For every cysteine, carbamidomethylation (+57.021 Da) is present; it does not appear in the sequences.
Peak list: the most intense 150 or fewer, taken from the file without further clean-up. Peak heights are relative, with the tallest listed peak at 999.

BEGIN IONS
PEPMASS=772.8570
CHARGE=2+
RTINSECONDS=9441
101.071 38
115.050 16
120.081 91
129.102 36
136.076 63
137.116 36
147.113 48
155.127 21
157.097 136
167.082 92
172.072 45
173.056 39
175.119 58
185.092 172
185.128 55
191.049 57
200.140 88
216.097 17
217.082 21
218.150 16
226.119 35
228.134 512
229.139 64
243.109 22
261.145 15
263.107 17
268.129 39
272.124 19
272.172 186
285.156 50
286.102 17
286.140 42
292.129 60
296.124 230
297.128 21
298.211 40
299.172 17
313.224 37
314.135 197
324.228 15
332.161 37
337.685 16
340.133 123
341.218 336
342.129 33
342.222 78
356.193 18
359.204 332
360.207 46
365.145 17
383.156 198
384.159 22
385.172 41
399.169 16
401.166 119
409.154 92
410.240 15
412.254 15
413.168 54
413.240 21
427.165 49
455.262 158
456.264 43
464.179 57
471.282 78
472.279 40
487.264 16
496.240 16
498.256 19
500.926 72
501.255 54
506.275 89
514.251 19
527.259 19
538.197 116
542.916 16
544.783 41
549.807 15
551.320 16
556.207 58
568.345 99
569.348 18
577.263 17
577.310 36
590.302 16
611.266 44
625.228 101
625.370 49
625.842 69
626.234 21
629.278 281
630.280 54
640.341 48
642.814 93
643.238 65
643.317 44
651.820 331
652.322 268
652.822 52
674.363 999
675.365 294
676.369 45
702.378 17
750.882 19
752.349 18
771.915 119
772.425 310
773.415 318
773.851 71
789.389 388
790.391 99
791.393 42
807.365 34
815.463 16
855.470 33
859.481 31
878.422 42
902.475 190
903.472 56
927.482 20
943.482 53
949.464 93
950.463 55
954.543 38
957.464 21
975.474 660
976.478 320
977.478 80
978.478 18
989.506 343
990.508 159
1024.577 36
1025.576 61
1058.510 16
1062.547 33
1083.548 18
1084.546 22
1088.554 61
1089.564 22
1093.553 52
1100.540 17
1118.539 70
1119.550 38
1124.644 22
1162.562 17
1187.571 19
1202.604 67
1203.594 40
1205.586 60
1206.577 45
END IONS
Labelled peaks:
175.119,y1
272.172,y2
359.204,y3
506.275,y4
577.310,y5
674.363,y6
789.389,y7
902.475,y8
989.506,y9
1118.539,y10
1205.586,y11
651.820,y12(2+)
340.133,b3
427.165,b4
556.207,b5
643.238,b6
1100.540,y10-H2O
1187.571,y11-H2O
642.814,y12-H2O(2+)
409.154,b4-H2O
538.197,b5-H2O
625.228,b6-H2O
399.169,a4
157.097,PS-CO internal
167.082,PS-H2O internal
185.092,PS internal
217.082,SE internal
296.124,PSE-H2O internal
314.135,PSE internal
332.161,FSP internal
401.166,PSES internal
514.251,PSESL internal
629.278,PSESLD internal
101.071,imm(Q)
120.081,imm(F)
297.128,PSE-H2O internal M+1
360.207,y3 M+1
626.234,b6-H2O M+1
630.280,PSESLD internal M+1
643.317,y12-H2O(2+) M+1
652.322,y12(2+) M+1
652.822,y12(2+) M+2
675.365,y6 M+1
676.369,y6 M+2
790.391,y7 M+1
791.393,y7 M+2
903.472,y8 M+1
990.508,y9 M+1
1119.550,y10 M+1
Top candidate: (pyro)-QMPSESLDPAFSPR
P(correct): 99%
PTMs: cyclisation to pyroglutamate on the N-terminus
Elemental formula: C67H101N17O23S
Calculated monoisotopic mass: 1543.6977 Da
Backbone bonds with an ion: 12 of 13
Protein's organism: Homo sapiens
Order taken from the database: Q1-M2

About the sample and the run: The sample is from Homo sapiens. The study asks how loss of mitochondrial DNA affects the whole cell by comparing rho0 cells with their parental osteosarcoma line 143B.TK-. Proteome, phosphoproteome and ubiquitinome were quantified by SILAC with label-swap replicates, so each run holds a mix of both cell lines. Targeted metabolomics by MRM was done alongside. Experimental condition: material: cells; strain: 143B.TK- and its rho0 derivative (mixed); method: SILAC labelling, Q Exactive; silac mix: rho0 cells versus parental 143B.TK- cells. The protease here was trypsin. Fragmentation type: HCD.